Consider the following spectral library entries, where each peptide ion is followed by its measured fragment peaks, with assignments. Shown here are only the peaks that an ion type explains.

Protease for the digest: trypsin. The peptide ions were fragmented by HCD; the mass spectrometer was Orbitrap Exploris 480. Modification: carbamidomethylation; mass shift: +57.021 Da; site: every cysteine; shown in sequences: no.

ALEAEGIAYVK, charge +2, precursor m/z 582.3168
102.055 15 immonium E
129.102 41 y1-H2O
130.086 12 y1-NH3
136.076 14 immonium Y
147.113 42 y1
157.133 100 a2
185.128 53 b2
314.170 13 b3
480.283 16 y4
538.281 19 y10-NH3^2+
650.394 23 y6
779.426 21 y7
850.466 41 y8
979.505 47 y9
Reliability: secure, 99%